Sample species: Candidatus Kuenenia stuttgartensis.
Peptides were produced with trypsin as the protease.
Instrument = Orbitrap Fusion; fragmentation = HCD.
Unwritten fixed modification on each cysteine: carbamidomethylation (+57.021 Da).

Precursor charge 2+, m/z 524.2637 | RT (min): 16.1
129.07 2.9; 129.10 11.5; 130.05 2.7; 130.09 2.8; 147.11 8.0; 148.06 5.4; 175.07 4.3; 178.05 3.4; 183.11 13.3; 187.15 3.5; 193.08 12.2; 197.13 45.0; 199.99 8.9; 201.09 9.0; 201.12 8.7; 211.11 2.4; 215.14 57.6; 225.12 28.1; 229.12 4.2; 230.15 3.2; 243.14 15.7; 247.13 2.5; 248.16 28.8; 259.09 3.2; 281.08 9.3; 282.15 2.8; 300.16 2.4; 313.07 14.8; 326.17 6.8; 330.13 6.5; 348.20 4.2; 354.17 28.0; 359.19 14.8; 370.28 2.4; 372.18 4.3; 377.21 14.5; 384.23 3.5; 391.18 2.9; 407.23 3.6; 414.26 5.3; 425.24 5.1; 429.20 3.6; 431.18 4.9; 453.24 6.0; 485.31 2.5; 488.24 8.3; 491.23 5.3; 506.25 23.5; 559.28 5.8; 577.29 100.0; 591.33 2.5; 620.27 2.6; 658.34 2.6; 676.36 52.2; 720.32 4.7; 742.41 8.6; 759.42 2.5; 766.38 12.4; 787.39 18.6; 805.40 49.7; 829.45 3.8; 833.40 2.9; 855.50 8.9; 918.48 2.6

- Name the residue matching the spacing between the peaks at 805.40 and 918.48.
  For a gap of 113.08, the match is leucine or isoleucine (L/I), with residue mass 113.08.

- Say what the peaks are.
  577.29 → y5
215.14 → a2
676.36 → y6
805.40 → y7
248.16 → y2
225.12 → b2-H2O
354.17 → b3-H2O
506.25 → y4
787.39 → y7-H2O
243.14 → b2
359.19 → y3-H2O
377.21 → y3
129.10 → y1-H2O
201.09 → int(AE)
201.12 → int(EV-CO)
488.24 → y4-H2O
147.11 → y1
330.13 → int(AEE)
453.24 → b4-H2O
559.28 → y5-H2O
431.18 → int(AEET)
372.18 → b3
229.12 → int(EV)
429.20 → int(EVAE)
230.15 → y2-H2O
259.09 → int(EE)
130.09 → y1-NH3
282.15 → int(EVA-H2O)
658.34 → y6-H2O
918.48 → y8
300.16 → int(EVA)
211.11 → int(EV-H2O)

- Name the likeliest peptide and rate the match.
  ELEVAEETK (high, 99%)